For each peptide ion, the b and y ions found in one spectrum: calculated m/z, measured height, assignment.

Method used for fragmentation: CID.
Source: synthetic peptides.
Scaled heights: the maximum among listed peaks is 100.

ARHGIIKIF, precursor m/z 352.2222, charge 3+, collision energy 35
166.09 = 81 y1
183.11 = 22 b3²⁺
211.62 = 27 b4²⁺
228.15 = 12 b2
260.68 = 8 y4²⁺
268.16 = 39 b5²⁺
279.17 = 17 y2
317.22 = 7 y5²⁺
324.70 = 14 b6²⁺
365.20 = 31 b3
388.75 = 53 b7²⁺
407.27 = 15 y3
414.26 = 8 y7²⁺
422.23 = 46 b4
445.29 = 100 b8²⁺
520.35 = 97 y4
535.31 = 19 b5
633.43 = 5 y5
648.39 = 32 b6
690.45 = 8 y6
776.49 = 3 b7

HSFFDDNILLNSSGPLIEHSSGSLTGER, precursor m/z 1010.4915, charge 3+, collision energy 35
361.18 = 6 y3
372.17 = 4 b3
403.70 = 2 y8²⁺
447.22 = 1 y9²⁺
462.23 = 10 y4
488.71 = 4 b8²⁺
515.75 = 9 y10²⁺
519.24 = 3 b4
545.25 = 1 b9²⁺
575.31 = 9 y5
580.27 = 7 y11²⁺
601.80 = 2 b10²⁺
634.26 = 11 b5
636.81 = 8 y12²⁺
658.82 = 8 b11²⁺
662.35 = 15 y6
693.35 = 4 y13²⁺
702.33 = 6 b12²⁺
719.37 = 18 y7
741.88 = 26 y14²⁺
745.85 = 5 b13²⁺
749.29 = 23 b6
770.39 = 24 y15²⁺
774.36 = 8 b14²⁺
806.40 = 20 y8
813.91 = 12 y16²⁺
822.89 = 8 b15²⁺
857.42 = 24 y17²⁺
863.33 = 19 b7
879.43 = 15 b16²⁺
893.43 = 51 y9
914.45 = 44 y18²⁺
935.97 = 26 b17²⁺
970.99 = 39 y19²⁺
976.42 = 43 b8
1000.49 = 5 b18²⁺
1027.53 = 33 y20²⁺
1030.49 = 35 y10
1069.02 = 11 b19²⁺
1084.07 = 16 y21²⁺
1089.50 = 26 b9
1112.54 = 13 b20²⁺
1141.09 = 57 y22²⁺
1156.05 = 15 b21²⁺
1159.53 = 62 y11
1184.56 = 19 b22²⁺
1198.61 = 47 y23²⁺
1202.58 = 24 b10
1228.08 = 11 b23²⁺
1256.12 = 26 y24²⁺
1272.62 = 22 y12
1284.62 = 14 b24²⁺
1316.63 = 14 b11
1329.65 = 55 y25²⁺
1335.15 = 3 b25²⁺
1363.66 = 3 b26²⁺
1385.70 = 9 y13
1403.19 = 43 y26²⁺
1403.66 = 100 b12
1428.18 = 7 b27²⁺
1446.70 = 51 y27²⁺
1482.75 = 9 y14
1490.69 = 5 b13
1539.78 = 13 y15
1547.71 = 11 b14
1626.81 = 6 y16
1644.77 = 1 b15
1713.84 = 3 y17
1827.88 = 3 y18
1870.93 = 2 b17
1940.97 = 2 y19

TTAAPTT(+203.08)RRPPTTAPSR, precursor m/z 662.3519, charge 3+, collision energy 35
413.72 = 1 y8²⁺
580.31 = 8 b9²⁺
813.93 = 20 b14²⁺
826.44 = 6 y8
847.40 = 2 b7
862.45 = 1 b15²⁺
891.98 = 100 y15²⁺
905.97 = 5 b16²⁺

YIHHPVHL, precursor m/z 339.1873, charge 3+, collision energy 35
132.10 = 5 y1
233.14 = 29 y4²⁺
269.16 = 3 y2
276.14 = 8 b4²⁺
277.15 = 13 b2
301.67 = 12 y5²⁺
324.67 = 3 b5²⁺
370.20 = 100 y6²⁺
414.21 = 5 b3
426.75 = 20 y7²⁺
442.73 = 24 b7²⁺
465.28 = 14 y4
551.27 = 6 b4
602.34 = 4 y5

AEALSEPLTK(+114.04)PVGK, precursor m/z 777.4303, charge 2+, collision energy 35
272.12 = 9 b3
385.21 = 3 b4
400.26 = 22 y4
472.24 = 3 b5
477.29 = 6 y8²⁺
585.33 = 3 y10²⁺
601.28 = 9 b6
641.87 = 5 y11²⁺
642.39 = 12 y5
677.39 = 15 y12²⁺
741.91 = 1 y13²⁺
743.44 = 10 y6
811.42 = 2 b8
856.53 = 2 y7
912.47 = 3 b9
953.58 = 100 y8
1082.62 = 16 y9
1154.61 = 14 b10
1169.65 = 28 y10
1282.74 = 2 y11
1350.73 = 5 b12
1407.75 = 1 b13

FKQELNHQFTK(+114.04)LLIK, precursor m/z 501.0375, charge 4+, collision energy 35
147.11 = 6 y1
187.14 = 1 y3²⁺
243.69 = 7 y4²⁺
260.20 = 27 y2
267.14 = 1 b4²⁺
276.17 = 12 b2
277.19 = 3 y6³⁺
299.82 = 2 b7³⁺
323.68 = 3 b5²⁺
326.21 = 1 y7³⁺
342.51 = 2 b8³⁺
364.76 = 4 y5²⁺
368.90 = 2 y8³⁺
373.28 = 38 y3
380.70 = 3 b6²⁺
391.53 = 2 b9³⁺
404.23 = 4 b3
414.58 = 4 y9³⁺
415.28 = 9 y6²⁺
425.22 = 14 b10³⁺
449.23 = 12 b7²⁺
452.60 = 13 y10³⁺
488.81 = 13 y7²⁺
490.29 = 18 y11³⁺
513.26 = 12 b8²⁺
533.27 = 9 b4
543.62 = 44 b12³⁺
552.84 = 4 y8²⁺
575.99 = 36 y13³⁺
581.32 = 19 b13³⁺
586.80 = 20 b9²⁺
619.01 = 100 b14³⁺
621.37 = 10 y9²⁺
637.32 = 24 b10²⁺
646.36 = 16 b5
678.39 = 16 y10²⁺
728.50 = 12 y5
734.94 = 3 y11²⁺
758.39 = 27 b11²⁺
760.40 = 3 b6
814.93 = 11 b12²⁺
829.55 = 3 y6
863.49 = 2 y13²⁺
871.47 = 22 b13²⁺
897.46 = 2 b7

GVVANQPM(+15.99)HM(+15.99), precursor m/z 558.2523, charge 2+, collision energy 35
166.05 = 3 y1
256.17 = 19 b3
303.11 = 10 y2
327.20 = 13 b4
338.13 = 1 y5²⁺
395.15 = 3 y6²⁺
430.67 = 16 y7²⁺
441.25 = 15 b5
450.15 = 7 y3
475.73 = 12 b9²⁺
480.21 = 50 y8²⁺
529.74 = 10 y9²⁺
547.20 = 100 y4
569.30 = 20 b6
666.36 = 3 b7
675.26 = 15 y5
789.30 = 54 y6
813.39 = 6 b8
860.34 = 44 y7
950.45 = 13 b9
959.41 = 4 y8